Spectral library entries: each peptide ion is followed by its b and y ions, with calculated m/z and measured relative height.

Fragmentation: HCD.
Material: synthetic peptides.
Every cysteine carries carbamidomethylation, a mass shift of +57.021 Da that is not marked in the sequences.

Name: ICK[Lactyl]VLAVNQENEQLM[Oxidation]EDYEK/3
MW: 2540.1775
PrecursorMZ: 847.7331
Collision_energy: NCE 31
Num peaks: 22
147.1128 41 y1
276.1554 16 y2
439.2187 43 y3
554.2457 37 y4
573.3065 11 b4
657.7795 2 y10++
683.2883 22 y5
686.3906 54 b5
786.3301 13 y12++
799.8958 1 b13++
830.3237 100 y6
843.3516 6 y13++
856.4378 3 b14++
943.4077 39 y7
994.4768 1 b16++
1051.9902 92 b17++
1071.4663 9 y8
1134.5387 6 y18++
1314.5519 11 y10
1443.5944 11 y11
1571.6530 3 y12
1685.6959 3 y13

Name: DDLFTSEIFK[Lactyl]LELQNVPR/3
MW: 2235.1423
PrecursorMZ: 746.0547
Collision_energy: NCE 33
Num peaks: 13
175.1190 84 y1
231.0612 31 b2
272.1717 100 y2
344.1452 65 b3
485.2831 42 y4
613.3416 42 y5
726.4257 64 y6
855.4683 95 y7
873.4753 31 y14++
876.4406 84 b14++
968.5524 93 y8
1168.6685 38 y9
1315.7368 25 y10

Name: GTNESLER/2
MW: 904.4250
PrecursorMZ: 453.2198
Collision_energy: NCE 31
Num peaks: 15
159.0764 44 b2
175.1190 40 y1
252.6425 1 y4++
273.1194 6 b3
304.1616 29 y2
317.1638 1 y5++
374.1852 11 y6++
402.1619 3 b4
417.2456 45 y3
424.7090 2 y7++
489.1940 1 b5
504.2776 100 y4
602.2780 1 b6
633.3203 53 y5
747.3632 89 y6

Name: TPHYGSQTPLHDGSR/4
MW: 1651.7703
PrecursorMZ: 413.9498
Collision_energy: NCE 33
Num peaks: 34
168.5870 1 b3++
175.1190 14 y1
199.1077 7 b2
261.1366 9 y7+++
262.1510 3 y2
278.6294 2 b5++
286.1328 89 y5++
294.8191 1 y8+++
319.1725 85 y3
336.1666 16 b3
342.6748 19 y6++
386.1747 2 b7++
391.2012 59 y7++
434.1994 73 y4
436.6985 1 b8++
441.7250 14 y8++
485.5639 3 y13+++
499.2299 4 b4
517.9148 1 y14+++
549.2703 2 y10++
556.2514 6 b5
571.2583 100 y5
577.7811 3 y11++
643.2834 4 b6
659.3127 4 y12++
684.3423 37 y6
727.8422 1 y13++
771.3420 6 b7
781.3951 55 y7
882.4428 7 y8
1010.5014 1 y9
1097.5334 1 y10
1154.5549 3 y11
1317.6182 1 y12

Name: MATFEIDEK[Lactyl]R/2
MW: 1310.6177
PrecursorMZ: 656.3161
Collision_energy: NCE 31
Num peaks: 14
175.1190 25 y1
203.0849 58 b2
304.1326 26 b3
375.2350 17 y2
451.2010 1 b4
504.2776 25 y3
504.7535 2 y7++
580.2435 2 b5
619.3046 54 y4
732.3887 61 y5
861.4312 100 y6
1008.4996 52 y7
1109.5474 44 y8
1180.5845 13 y9

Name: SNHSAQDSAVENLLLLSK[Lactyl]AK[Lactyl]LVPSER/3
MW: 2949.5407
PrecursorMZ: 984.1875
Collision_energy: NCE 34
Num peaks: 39
175.1190 12 y1
202.0822 1 b2
304.1616 2 y2
339.1411 2 b3
391.1936 3 y3
414.1675 1 b8++
426.1732 2 b4
449.6861 2 b9++
488.2463 100 y4
497.2103 2 b5
499.2203 3 b10++
563.7416 2 b11++
587.3148 23 y5
620.7631 7 b12++
625.2689 3 b6
677.3051 12 b13++
700.3988 15 y6
733.8472 4 b14++
740.2958 5 b7
790.3892 1 b15++
827.3278 3 b8
846.9312 1 b16++
898.3649 9 b9
900.5149 14 y7
971.5520 20 y8
990.5052 2 b18++
997.4333 8 b10
1126.4760 5 b11
1171.6681 8 y9
1240.5189 6 b12
1258.7002 21 y10
1353.6029 7 b13
1371.7842 10 y11
1466.6870 5 b14
1484.8683 6 y12
1579.7711 4 b15
1597.9524 2 y13
1692.8551 2 b16
1779.8872 1 b17

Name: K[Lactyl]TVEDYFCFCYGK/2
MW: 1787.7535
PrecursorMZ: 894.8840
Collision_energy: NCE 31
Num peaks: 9
147.1128 100 y1
204.1343 34 y2
302.1711 98 b2
401.2395 67 b3
645.3090 18 b5
674.2966 7 y5
808.3723 5 b6
955.4407 20 b7
1259.4860 6 y9

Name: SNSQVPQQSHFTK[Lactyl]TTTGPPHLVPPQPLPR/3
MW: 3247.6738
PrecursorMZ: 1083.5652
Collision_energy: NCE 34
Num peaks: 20
175.1190 7 y1
202.0822 19 b2
272.1717 5 y2
289.1143 10 b3
417.1729 16 b4
482.3085 4 y4
516.2413 10 b5
674.3984 11 y12++
707.4199 7 y6
804.4727 100 y7
903.5411 21 y8
954.5387 4 y17++
1016.6251 8 y9
1153.6841 8 y10
1190.6422 4 y21++
1250.7368 11 y11
1347.7896 6 y12
1367.2272 21 y24++
1404.8110 11 y13
1606.9064 4 y15

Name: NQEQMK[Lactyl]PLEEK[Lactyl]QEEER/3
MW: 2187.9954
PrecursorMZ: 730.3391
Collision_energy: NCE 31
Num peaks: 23
175.1190 100 y1
243.1088 22 b2
304.1616 33 y2
345.6563 3 y5++
372.1514 21 b3
433.2041 29 y3
445.7143 6 y6++
500.2100 25 b4
510.2356 8 y7++
521.2553 16 b8++
562.2467 12 y4
574.7570 4 y8++
631.2504 23 b5
650.2979 8 b10++
679.8253 35 y10++
690.3053 41 y5
831.3665 18 b6
890.4214 24 y6
1019.4640 39 y7
1041.5033 2 b8
1148.5066 31 y8
1261.5907 9 y9
1358.6434 17 y10